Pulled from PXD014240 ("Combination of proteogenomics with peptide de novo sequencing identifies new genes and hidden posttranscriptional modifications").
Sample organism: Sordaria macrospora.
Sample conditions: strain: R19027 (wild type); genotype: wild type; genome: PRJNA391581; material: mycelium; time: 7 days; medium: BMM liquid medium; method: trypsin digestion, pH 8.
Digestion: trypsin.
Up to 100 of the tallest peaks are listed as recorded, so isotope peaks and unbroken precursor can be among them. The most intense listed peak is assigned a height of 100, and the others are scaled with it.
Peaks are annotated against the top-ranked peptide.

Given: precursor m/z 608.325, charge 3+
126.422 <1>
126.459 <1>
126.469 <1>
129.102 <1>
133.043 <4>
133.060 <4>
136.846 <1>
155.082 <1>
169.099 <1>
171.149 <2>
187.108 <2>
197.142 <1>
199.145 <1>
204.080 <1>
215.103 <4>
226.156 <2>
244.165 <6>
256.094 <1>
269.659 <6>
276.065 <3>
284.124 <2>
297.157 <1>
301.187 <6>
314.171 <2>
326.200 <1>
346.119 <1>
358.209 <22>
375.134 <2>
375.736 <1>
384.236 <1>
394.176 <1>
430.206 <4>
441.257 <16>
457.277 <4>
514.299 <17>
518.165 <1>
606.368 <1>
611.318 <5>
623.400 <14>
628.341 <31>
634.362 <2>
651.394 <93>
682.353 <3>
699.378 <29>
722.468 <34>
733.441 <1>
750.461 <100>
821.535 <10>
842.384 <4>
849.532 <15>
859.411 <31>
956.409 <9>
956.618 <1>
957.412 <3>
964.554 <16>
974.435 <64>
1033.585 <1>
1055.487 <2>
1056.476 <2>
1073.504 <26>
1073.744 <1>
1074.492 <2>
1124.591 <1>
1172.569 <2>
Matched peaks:
129.102 y1-H2O
133.043 imm. C(cam)
155.082 internal-GP
171.149 internal-VV-CO
187.108 internal-VD-CO
199.145 internal-VV
215.103 internal-VD
226.156 y2-H2O
244.165 y2
269.659 b5²⁺
276.065 internal-DC[+57.0215]
301.187 y3
314.171 internal-VVD
326.200 b6²⁺
346.119 internal-C[+57.0215]AN
358.209 y4
375.134 internal-VDC[+57.0215]
375.736 b7²⁺
384.236 b3
430.206 y9²⁺
441.257 b4
457.277 y5
514.299 y6
611.318 y7-NH3
623.400 a6
628.341 y7
634.362 b6-NH3
651.394 b6
682.353 y8-NH3
699.378 y8
722.468 a7
733.441 b7-NH3
750.461 b7
821.535 a8
842.384 y9-NH3
849.532 b8
859.411 y9
964.554 b9
974.435 y10
1055.487 y11-H2O
1056.476 y11-NH3
1073.504 y11
1124.591 b10
1172.569 y12
Proposed peptide: RINGPLVVDC[+57.0215]ANGVGGPK
Probability correct: 99%
Modified residues: carbamidomethylation on C10
Formula: C77H131N25O24S
Backbone bonds with an ion: 14 of 17
Order not shown by the fragments: R1-N3, P17-K18